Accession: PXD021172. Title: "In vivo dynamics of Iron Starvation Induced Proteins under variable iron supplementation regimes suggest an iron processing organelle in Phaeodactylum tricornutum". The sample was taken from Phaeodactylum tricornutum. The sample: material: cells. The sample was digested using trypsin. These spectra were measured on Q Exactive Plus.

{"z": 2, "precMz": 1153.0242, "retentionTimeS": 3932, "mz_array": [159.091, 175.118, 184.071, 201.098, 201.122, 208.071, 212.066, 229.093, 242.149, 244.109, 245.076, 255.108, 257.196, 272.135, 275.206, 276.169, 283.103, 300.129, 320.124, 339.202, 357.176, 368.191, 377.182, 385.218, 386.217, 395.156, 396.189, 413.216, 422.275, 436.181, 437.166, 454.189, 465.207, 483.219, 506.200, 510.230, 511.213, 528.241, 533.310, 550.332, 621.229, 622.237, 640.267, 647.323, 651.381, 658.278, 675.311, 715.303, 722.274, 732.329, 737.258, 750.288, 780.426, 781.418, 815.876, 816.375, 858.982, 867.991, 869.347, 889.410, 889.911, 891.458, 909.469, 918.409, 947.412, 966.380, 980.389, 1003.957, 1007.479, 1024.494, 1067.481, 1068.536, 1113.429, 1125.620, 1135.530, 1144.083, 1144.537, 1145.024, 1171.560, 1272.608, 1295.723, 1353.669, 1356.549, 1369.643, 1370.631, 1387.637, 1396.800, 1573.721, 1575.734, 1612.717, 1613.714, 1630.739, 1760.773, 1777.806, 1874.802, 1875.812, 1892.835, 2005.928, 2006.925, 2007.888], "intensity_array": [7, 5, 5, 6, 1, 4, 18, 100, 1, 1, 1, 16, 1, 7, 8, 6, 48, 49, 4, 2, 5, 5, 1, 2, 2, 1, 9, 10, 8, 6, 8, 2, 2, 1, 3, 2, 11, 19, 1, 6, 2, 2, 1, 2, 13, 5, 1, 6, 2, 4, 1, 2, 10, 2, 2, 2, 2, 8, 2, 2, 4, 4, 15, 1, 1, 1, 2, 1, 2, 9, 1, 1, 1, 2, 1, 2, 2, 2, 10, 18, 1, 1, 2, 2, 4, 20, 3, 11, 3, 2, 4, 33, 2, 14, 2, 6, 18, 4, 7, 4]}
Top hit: (+57.02)-NGAIDFGWDTFDEETQFKK
Estimated confidence: toss-up, 40%
What each peak is:
- y2 +KK, 275.206
- y3 +F, 422.275
- y4 +Q, 550.332
- y5 +T, 651.381
- y6 +E, 780.426
- y7 +E, 909.469
- y8 +D, 1024.494
- y9 +F, 1171.560
- y10 +T, 1272.608
- y11 +D, 1387.637
- y12 +W, 1573.721
- y13 +G, 1630.739
- y13^2, 815.876
- y14 +F, 1777.806
- y14^2, 889.410
- y15 +D, 1892.835
- y16 +I, 2005.928
- y18^2 +GA, 1067.481
- b2 +(+57.02)-NG, 229.093
- b3 +A, 300.129
- b4 +I, 413.216
- b5 +D, 528.241
- b6 +F, 675.311
- b7 +G, 732.329
- b8 +W, 918.409
- y2-H2O, 257.196
- y4-NH3, 533.310
- y7-H2O, 891.458
- y8-NH3, 1007.479
- y11-H2O, 1369.643
- y13-H2O, 1612.717
- y13-NH3, 1613.714
- y14-NH3, 1760.773
- y15-H2O, 1874.802
- y15-NH3, 1875.812
- b2-NH3, 212.066
- b3-NH3, 283.103
- b4-NH3, 396.189
- b5-H2O, 510.230
- b5-NH3, 511.213
- b6-NH3, 658.278
- b7-NH3, 715.303
- a2, 201.098
- a3, 272.135
- a4, 385.218
- internal GAI, 242.149
- internal GW, 244.109
- internal DE, 245.076
- internal FK, 276.169
- internal DFG, 320.124
- internal GAID, 357.176
- internal TQF, 377.182
- internal DFGW, 506.200
- Imm-W, 159.091
- y13^2+i, 816.375
- y14^2+i, 889.911
- y16+i, 2006.925